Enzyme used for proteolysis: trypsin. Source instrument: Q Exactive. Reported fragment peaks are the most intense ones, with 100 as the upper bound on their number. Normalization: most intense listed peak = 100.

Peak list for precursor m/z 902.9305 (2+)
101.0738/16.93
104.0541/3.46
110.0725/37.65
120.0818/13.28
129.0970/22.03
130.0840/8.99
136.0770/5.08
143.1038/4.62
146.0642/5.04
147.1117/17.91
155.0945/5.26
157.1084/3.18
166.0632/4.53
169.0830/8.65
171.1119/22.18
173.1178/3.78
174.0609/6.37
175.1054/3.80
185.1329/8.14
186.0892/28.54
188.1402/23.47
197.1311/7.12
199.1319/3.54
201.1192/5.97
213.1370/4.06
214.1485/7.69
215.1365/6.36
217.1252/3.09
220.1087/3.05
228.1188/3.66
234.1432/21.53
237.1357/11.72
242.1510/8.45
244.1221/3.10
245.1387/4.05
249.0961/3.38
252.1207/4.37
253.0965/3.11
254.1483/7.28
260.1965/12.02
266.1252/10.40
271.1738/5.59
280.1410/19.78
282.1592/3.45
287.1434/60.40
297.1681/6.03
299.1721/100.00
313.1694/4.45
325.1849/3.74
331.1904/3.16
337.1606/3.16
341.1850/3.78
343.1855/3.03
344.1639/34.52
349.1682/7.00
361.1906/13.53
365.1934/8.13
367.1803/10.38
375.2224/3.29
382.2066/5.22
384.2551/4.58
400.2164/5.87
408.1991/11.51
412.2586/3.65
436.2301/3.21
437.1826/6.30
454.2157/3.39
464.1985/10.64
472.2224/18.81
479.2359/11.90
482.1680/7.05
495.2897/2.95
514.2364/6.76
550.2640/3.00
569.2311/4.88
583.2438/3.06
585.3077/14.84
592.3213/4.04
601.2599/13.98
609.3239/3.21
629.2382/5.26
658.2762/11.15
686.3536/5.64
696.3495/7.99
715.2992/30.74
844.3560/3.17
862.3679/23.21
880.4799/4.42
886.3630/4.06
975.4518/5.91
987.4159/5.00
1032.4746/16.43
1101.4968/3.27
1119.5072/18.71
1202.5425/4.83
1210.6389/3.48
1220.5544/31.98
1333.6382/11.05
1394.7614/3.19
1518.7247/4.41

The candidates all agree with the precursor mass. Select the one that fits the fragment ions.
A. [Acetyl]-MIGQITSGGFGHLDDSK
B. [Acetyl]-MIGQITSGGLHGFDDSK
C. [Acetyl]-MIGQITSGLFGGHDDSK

C, namely [Acetyl]-MIGQITSGLFGGHDDSK.

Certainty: secure, 99%
Fragment assignments: imm(M) 104.0541 | imm(H) 110.0725 | imm(F) 120.0818 | y_1-NH3 130.0840 | a_1 146.0642 | y_1 147.1117 | int. IG 171.1119 | b_1 174.0609 | int. GQ 186.0892 | y_2 234.1432 | int. QI 242.1510 | b_2 287.1434 | int. IGQ 299.1721 | b_3 344.1639 | y_3 349.1682 | int. GQIT 400.2164 | int. IGQI 412.2586 | b_4-H2O 454.2157 | y_4 464.1985 | b_4 472.2224 | y_5-H2O 583.2438 | b_5 585.3077 | y_5 601.2599 | y_6 658.2762 | b_6 686.3536 | y_7 715.2992 | y_8-H2O 844.3560 | y_8 862.3679 | y_9 975.4518 | y_10 1032.4746 | y_11-H2O 1101.4968 | y_11 1119.5072 | y_12-H2O 1202.5425 | y_12 1220.5544 | y_13 1333.6382 | y_15 1518.7247